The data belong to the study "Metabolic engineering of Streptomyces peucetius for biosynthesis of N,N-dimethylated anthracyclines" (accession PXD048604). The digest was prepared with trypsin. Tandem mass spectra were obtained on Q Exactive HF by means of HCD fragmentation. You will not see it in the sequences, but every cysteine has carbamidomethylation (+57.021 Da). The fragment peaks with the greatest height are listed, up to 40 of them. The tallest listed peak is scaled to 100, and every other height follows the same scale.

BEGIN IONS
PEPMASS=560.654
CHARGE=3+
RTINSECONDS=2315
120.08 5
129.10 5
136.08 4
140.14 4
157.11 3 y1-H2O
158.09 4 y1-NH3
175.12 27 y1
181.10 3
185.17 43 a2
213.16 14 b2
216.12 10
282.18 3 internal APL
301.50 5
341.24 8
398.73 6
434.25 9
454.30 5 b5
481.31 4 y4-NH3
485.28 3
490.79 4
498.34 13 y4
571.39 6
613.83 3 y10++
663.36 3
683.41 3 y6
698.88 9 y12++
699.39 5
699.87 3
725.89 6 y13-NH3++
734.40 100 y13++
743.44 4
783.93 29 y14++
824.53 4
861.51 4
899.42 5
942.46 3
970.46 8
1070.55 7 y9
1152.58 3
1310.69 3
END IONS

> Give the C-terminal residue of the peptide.
Residue: arginine (R).

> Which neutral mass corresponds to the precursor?
1678.940 Da, calculated as (m/z − 1.00728) × 3.

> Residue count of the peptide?
15 residues long.

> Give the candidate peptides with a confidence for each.
IVAAVREEENAPLLR (firm, 99%)